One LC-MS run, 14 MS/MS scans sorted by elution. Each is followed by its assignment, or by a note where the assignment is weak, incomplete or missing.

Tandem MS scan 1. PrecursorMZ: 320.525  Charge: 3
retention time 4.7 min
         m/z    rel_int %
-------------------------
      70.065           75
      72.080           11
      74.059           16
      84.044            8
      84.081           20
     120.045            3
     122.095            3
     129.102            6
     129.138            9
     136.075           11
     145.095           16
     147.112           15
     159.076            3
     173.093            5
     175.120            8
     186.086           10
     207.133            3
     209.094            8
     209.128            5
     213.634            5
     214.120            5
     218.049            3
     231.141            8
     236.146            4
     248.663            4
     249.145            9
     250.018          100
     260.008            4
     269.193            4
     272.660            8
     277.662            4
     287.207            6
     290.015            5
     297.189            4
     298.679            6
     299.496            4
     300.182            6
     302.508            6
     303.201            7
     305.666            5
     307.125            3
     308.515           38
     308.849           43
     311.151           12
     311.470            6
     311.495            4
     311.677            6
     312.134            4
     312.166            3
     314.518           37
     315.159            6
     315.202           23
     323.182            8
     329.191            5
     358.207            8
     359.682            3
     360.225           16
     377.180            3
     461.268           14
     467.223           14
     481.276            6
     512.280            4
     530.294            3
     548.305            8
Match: K(me2)SAPSTGGVK, 85%; else something else, 15%
Order taken from the database: K1-A3, G8-V9
Marked peaks: [(147.112, "y1"), (74.059, "y1(2+)"), (303.201, "y3"), (360.225, "y4"), (461.268, "y5"), (231.141, "y5(2+)"), (548.305, "y6"), (323.182, "y7(2+)"), (315.202, "b3"), (129.102, "y1-H2O"), (530.294, "y6-H2O"), (297.189, "b3-H2O"), (481.276, "b5-H2O"), (129.138, "a1"), (287.207, "a3"), (314.518, "precursor-H2O(3+)"), (214.120, "int GGV"), (70.065, "immonium P"), (72.080, "immonium V"), (84.081, "immonium K-NH3")]

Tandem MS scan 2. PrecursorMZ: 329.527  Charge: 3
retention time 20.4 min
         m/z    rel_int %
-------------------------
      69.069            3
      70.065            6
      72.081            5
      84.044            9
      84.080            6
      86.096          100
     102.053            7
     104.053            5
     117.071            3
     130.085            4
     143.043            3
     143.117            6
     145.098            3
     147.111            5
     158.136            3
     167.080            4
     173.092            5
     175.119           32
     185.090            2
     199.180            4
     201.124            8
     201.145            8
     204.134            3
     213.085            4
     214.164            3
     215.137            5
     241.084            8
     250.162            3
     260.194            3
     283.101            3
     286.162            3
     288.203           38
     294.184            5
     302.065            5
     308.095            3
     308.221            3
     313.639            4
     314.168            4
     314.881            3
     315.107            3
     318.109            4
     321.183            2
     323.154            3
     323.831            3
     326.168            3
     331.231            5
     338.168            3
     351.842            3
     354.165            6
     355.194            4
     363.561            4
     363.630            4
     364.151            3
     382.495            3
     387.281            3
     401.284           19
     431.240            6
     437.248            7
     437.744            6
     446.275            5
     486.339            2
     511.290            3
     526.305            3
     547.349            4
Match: no peptide assigned

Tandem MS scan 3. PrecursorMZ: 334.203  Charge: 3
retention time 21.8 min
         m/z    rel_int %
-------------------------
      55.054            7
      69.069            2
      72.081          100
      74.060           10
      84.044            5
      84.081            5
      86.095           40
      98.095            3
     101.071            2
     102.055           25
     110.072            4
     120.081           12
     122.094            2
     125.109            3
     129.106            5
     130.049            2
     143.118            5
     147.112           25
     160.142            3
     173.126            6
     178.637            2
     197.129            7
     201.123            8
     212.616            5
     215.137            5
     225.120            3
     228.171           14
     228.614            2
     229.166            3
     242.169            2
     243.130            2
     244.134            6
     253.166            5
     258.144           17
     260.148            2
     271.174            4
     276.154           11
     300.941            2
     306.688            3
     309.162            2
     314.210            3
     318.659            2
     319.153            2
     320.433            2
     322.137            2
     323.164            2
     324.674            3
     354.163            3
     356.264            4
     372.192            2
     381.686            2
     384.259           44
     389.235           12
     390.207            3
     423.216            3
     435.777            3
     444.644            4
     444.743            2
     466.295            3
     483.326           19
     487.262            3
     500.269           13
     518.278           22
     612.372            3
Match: K(me)QLVEIEK, 90%
Order taken from the database: K1-Q2
Marked peaks: [(147.112, "y1"), (74.060, "y1(2+)"), (276.154, "y2"), (389.235, "y3"), (518.278, "y4"), (271.174, "b2"), (384.259, "b3"), (483.326, "b4"), (242.169, "b4(2+)"), (612.372, "b5"), (306.688, "b5(2+)"), (258.144, "y2-H2O"), (500.269, "y4-H2O"), (253.166, "b2-H2O"), (466.295, "b4-NH3"), (356.264, "a3"), (72.081, "immonium V"), (84.044, "immonium E-H2O"), (84.081, "immonium K-NH3"), (86.095, "immonium L/I"), (101.071, "immonium Q"), (102.055, "immonium E")]

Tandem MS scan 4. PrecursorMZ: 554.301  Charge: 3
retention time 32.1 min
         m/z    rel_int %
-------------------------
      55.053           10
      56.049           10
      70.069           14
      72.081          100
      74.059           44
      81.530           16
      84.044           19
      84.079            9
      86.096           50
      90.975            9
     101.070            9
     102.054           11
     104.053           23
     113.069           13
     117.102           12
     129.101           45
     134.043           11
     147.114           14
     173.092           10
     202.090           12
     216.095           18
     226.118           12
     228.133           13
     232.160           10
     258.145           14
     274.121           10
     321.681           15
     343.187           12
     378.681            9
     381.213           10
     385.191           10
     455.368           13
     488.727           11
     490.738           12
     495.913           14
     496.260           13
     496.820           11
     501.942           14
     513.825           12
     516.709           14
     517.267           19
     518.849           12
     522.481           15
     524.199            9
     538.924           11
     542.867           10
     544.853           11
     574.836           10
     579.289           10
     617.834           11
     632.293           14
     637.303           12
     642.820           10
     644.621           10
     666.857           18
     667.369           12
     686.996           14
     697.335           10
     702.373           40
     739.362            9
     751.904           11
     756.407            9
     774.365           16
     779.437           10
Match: no reliable match

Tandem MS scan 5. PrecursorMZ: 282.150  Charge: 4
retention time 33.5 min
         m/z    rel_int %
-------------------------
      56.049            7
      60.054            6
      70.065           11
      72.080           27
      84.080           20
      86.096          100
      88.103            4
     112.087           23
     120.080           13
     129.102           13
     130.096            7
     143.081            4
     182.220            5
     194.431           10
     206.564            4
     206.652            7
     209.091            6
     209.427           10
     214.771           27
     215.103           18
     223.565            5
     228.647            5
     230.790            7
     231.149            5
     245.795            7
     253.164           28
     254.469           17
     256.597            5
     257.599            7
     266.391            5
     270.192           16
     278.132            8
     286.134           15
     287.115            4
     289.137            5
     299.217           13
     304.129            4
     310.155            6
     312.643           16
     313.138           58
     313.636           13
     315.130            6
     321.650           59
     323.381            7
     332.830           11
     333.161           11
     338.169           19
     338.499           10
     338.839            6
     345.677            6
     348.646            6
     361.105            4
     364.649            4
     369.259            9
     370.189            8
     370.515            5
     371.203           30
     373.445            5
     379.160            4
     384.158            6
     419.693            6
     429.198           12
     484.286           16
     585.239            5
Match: no peptide assigned

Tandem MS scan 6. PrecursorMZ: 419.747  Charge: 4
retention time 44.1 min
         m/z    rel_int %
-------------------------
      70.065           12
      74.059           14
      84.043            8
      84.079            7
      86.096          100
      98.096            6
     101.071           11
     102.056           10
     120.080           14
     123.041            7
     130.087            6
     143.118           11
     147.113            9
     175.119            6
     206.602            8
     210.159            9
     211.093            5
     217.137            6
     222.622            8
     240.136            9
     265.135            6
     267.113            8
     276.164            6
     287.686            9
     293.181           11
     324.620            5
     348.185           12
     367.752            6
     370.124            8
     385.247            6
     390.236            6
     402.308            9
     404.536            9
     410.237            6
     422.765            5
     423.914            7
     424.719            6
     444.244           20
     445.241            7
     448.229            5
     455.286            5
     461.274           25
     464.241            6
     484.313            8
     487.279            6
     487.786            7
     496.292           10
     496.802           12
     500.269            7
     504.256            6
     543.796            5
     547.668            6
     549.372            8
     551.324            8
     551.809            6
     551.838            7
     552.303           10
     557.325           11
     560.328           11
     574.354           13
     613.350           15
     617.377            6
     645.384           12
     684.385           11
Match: not identified

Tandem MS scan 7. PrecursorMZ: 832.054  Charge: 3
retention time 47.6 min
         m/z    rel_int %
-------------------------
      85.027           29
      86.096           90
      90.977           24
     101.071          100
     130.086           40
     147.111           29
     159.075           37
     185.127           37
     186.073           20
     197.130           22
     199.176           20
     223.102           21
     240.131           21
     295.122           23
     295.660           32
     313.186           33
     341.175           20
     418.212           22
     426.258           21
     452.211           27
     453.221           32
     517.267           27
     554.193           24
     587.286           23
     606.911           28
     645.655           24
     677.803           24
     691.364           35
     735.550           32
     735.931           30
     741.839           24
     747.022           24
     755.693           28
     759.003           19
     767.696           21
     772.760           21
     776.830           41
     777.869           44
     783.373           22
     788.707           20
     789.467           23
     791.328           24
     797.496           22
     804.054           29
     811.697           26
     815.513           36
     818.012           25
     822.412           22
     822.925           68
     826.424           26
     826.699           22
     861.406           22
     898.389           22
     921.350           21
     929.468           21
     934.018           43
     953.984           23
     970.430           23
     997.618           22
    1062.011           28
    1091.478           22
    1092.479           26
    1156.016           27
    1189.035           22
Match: unknown

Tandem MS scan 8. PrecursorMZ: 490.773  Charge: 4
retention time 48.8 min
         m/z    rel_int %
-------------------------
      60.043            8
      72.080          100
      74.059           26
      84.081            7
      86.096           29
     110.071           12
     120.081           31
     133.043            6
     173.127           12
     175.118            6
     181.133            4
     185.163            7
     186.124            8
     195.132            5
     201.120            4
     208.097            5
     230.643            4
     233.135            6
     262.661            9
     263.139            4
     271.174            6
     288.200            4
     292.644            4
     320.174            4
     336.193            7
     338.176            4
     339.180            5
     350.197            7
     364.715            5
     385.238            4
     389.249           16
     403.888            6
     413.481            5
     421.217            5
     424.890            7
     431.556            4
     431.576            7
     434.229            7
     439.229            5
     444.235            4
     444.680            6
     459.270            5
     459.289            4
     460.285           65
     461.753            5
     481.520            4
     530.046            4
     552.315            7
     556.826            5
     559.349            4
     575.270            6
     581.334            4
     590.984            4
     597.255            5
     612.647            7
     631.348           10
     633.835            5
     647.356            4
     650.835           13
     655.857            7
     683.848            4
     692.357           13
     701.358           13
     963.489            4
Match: not identified

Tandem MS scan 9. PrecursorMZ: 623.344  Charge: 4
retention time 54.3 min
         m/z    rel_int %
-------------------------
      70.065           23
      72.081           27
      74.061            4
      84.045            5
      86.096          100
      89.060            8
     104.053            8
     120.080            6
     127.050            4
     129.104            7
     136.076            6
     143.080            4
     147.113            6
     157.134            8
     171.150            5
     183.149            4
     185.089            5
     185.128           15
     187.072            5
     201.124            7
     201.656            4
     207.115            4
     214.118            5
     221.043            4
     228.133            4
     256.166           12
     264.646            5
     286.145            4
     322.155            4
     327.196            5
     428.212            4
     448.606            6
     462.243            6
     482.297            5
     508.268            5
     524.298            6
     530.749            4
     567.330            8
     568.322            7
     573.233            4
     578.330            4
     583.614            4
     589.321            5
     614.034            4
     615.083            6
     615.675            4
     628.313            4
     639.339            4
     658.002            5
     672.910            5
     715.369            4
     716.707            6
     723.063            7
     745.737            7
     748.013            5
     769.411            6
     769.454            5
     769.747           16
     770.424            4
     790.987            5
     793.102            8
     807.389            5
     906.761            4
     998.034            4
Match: unidentified

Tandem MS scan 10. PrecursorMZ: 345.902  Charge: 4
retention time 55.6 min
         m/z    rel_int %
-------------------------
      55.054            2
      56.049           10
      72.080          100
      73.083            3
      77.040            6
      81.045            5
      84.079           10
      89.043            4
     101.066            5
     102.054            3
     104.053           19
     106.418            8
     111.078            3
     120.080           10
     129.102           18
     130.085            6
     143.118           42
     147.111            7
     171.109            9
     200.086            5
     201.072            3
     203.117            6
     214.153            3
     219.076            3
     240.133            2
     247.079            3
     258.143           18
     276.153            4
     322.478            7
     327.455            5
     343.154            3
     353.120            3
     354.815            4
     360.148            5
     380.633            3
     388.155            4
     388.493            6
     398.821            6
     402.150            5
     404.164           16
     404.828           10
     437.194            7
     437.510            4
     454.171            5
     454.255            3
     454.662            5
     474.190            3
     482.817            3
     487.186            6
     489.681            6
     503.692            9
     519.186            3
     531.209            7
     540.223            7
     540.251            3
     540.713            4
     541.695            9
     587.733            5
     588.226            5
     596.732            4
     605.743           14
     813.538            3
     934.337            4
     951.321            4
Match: AVMDDFAAFVEK and a calcium ion in place of two protons (+37.947 Da), position not fixed by the fragments, 35%; else something else, 65%
Marked peaks: [(147.111, "y1"), (276.153, "y2"), (540.223, "y9(2+)"), (605.743, "y10(2+)"), (171.109, "b2"), (129.102, "y1-H2O"), (130.085, "y1-NH3"), (258.143, "y2-H2O"), (531.209, "y9-H2O(2+)"), (596.732, "y10-H2O(2+)"), (143.118, "a2"), (72.080, "immonium V"), (84.079, "immonium K-NH3"), (102.054, "immonium E"), (104.053, "immonium M"), (120.080, "immonium F"), (73.083, "immonium V M+1")]

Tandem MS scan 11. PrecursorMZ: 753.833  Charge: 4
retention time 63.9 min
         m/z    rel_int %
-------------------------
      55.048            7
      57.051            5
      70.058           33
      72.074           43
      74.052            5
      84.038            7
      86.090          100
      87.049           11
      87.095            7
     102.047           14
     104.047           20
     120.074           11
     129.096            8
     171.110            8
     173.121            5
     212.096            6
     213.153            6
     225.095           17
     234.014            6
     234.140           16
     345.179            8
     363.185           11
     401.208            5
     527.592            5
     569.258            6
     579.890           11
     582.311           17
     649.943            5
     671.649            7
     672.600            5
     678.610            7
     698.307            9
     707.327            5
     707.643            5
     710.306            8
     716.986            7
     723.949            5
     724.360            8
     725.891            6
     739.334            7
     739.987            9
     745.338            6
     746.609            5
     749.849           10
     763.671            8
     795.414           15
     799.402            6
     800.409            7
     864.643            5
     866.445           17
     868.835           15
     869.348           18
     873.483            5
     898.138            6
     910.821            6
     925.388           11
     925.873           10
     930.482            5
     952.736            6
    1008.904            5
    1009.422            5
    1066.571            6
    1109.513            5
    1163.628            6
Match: SHC(cam)IAEVENDEM(ox)PADLPSLAADFVESK plus a sodium ion in place of a proton (+21.982 Da), site not determined, 20%; else SHC(cam)IAEVENDEMP(ox)ADLPSLAADFVESK, carrying a sodium ion in place of a proton (+21.982 Da) at an undetermined site, 15%; else something else, 65%
Marked peaks (best match): [(234.140, "y2"), (363.185, "y3"), (724.360, "y6"), (866.445, "y8"), (1066.571, "y10"), (1163.628, "y11"), (582.311, "y11(2+)"), (225.095, "b2"), (569.258, "b5"), (868.835, "b15(2+)"), (925.388, "b16(2+)"), (345.179, "y3-H2O"), (707.327, "y6-NH3"), (104.047, "b2-H2O(2+)"), (1008.904, "b18-NH3(2+)")]

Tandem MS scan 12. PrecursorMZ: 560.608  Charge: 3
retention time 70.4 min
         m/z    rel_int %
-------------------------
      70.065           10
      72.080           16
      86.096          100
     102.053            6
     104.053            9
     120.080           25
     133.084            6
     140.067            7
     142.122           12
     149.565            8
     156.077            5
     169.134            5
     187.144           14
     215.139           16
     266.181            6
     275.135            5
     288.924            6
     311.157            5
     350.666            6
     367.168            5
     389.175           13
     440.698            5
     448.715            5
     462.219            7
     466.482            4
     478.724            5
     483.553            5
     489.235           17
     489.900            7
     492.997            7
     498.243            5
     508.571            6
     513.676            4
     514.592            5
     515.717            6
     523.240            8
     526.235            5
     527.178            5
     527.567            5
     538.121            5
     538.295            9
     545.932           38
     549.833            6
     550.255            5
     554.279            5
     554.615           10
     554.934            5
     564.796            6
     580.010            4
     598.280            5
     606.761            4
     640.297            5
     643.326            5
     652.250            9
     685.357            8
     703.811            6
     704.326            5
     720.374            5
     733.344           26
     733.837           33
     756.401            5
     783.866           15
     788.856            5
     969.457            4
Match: ITPNLAEFAFSLYR + a calcium ion in place of two protons (+37.947 Da) (site open), 40%; else something else, 60%
Marked peaks: [(538.295, "y4"), (685.357, "y5"), (756.401, "y6"), (733.344, "y12(2+)"), (783.866, "y13(2+)"), (215.139, "b2"), (187.144, "a2"), (554.934, "precursor-NH3(3+)"), (70.065, "immonium P"), (86.096, "immonium L/I"), (120.080, "immonium F")]

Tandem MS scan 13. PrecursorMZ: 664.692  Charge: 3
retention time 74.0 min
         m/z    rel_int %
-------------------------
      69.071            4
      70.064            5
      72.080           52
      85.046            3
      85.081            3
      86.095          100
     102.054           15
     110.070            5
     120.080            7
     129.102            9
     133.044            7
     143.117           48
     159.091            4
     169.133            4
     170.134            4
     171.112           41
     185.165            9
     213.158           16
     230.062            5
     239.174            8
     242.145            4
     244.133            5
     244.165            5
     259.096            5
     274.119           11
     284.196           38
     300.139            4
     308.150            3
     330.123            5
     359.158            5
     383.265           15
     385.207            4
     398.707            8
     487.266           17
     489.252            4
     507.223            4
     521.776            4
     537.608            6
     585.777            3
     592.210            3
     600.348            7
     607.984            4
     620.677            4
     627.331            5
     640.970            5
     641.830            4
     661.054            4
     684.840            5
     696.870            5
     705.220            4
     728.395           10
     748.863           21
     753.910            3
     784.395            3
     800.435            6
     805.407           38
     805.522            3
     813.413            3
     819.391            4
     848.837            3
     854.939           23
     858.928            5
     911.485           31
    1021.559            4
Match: AVIVIQDIFGWQLPNTR + a sodium ion in place of a proton (+21.982 Da) (site open), 90%
Marked peaks: [(487.266, "y4"), (244.133, "y4(2+)"), (600.348, "y5"), (728.395, "y6"), (684.840, "y11(2+)"), (748.863, "y12(2+)"), (805.407, "y13(2+)"), (854.939, "y14(2+)"), (911.485, "y15(2+)"), (171.112, "b2"), (284.196, "b3"), (383.265, "b4"), (1021.559, "b9"), (143.117, "a2"), (185.165, "int VI-CO"), (213.158, "int VI"), (70.064, "immonium P"), (72.080, "immonium V"), (86.095, "immonium L/I"), (120.080, "immonium F"), (159.091, "immonium W")]

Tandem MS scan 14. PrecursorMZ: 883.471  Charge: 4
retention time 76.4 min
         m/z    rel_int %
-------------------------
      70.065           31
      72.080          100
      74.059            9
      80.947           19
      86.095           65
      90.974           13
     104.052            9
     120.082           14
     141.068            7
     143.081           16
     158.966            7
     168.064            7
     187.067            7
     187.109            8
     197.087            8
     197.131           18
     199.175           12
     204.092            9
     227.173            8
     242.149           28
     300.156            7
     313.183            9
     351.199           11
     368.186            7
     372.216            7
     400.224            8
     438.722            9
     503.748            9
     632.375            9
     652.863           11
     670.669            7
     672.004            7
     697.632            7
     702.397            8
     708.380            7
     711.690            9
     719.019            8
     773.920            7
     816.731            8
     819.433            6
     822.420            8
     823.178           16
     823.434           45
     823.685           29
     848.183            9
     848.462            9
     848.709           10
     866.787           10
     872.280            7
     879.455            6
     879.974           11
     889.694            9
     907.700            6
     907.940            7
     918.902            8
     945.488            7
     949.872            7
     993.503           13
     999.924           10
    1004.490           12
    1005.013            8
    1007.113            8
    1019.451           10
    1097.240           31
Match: AAVPIVNLKDELLFPSWEALFSGSEGPLKPGAR plus a sodium ion in place of a proton (+21.982 Da), site not determined, 25%; else something else, 75%
Marked peaks: [(400.224, "y4"), (708.380, "y14(2+)"), (1004.490, "y19(2+)"), (719.019, "y20(3+)"), (1097.240, "y30(3+)"), (823.178, "y30(4+)"), (143.081, "b2"), (242.149, "b3"), (632.375, "b12(2+)"), (70.065, "immonium P"), (72.080, "immonium V"), (86.095, "immonium L/I"), (120.082, "immonium F"), (823.434, "y30(4+) M+1"), (823.685, "y30(4+) M+2")]

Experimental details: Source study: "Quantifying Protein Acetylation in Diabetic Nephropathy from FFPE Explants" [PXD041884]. The sample originates from Homo sapiens. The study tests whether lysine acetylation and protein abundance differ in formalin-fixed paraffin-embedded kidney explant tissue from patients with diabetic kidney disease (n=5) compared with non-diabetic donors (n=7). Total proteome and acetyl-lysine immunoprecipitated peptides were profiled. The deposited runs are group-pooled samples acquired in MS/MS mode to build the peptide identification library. FFPE curls deparaffinized with heptane, proteins extracted with Qproteome FFPE kit plus sonication, urea tryptic digestion, Sep-Pak cleanup, acetyl-Lys immunoprecipitation; reversed-phase LC on Agilent 6550 Q-TOF, positive mode, data-dependent CID MS/MS for library, MS-only for quantitation. The sample: material: kidney explant tissue (formalin-fixed paraffin-embedded); clinical group: diabetic kidney disease. Peptides were generated by digestion with trypsin. Fragmentation was carried out by CID, with 6550 iFunnel Q-TOF LC/MS as the instrument.